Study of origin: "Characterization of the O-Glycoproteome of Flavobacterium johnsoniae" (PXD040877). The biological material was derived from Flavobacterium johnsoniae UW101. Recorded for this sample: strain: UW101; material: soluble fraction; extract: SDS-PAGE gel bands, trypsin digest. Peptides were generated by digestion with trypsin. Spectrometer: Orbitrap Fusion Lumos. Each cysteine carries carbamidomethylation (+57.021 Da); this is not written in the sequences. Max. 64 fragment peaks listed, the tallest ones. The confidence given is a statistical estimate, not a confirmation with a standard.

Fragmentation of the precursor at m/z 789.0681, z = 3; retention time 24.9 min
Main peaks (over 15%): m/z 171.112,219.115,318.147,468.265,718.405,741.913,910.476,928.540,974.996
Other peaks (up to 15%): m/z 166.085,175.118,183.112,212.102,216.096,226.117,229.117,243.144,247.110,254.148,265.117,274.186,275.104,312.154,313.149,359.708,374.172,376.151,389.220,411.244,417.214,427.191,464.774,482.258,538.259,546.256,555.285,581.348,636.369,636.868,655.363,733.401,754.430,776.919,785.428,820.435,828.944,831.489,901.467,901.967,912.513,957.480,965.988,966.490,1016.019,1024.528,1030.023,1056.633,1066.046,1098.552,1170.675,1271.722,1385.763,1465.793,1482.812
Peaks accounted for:
175.12,y1 +R
274.19,y2 +V
411.24,y3 +H
468.27,y4 +G
581.35,y5 +L
718.41,y6 +H
359.71,y6++
831.49,y7 +L
928.54,y8 +P
464.77,y8++
1056.63,y9 +K
1170.68,y10 +N
1271.72,y11 +T
636.37,y11++
1385.76,y12 +N
1482.81,y13 +P
741.91,y13++
785.43,y14++ +S
828.94,y15++ +S
910.48,y16++ +Y
975.00,y17++ +E
1024.53,y18++ +V
171.11,b2 +AV
318.15,b3 +M[Oxidation]
417.21,b4 +V
546.26,b5 +E
1465.79,y13-NH3
733.40,y13-NH3++
776.92,y14-NH3++
820.44,y15-NH3++
901.47,y16-H2O++
901.97,y16-NH3++
965.99,y17-H2O++
966.49,y17-NH3++
1016.02,y18-NH3++
254.15,b3-CH4SO
482.26,b5-CH4SO
389.22,a4
212.10,internal PN
216.10,internal NT
219.12,internal VM[Oxidation]-CO
229.12,internal VE
243.14,internal NK
247.11,internal VM[Oxidation]
313.15,internal PNT
376.15,internal M[Oxidation]VE
427.19,internal PNTN
555.29,internal PNTNK
655.36,internal PLHLGH
636.87,y11++ isotope
Top candidate: AVM[Oxidation]VEYSSPNTNKPLHLGHVR (99%)
PTMs: oxidation on M3
Formula: C103H165N31O31S
Mass error: -7.8 ppm
Explained intensity: 91%
Protein's organism: Flavobacterium johnsoniae
Residues whose order the peaks leave open: A1-V2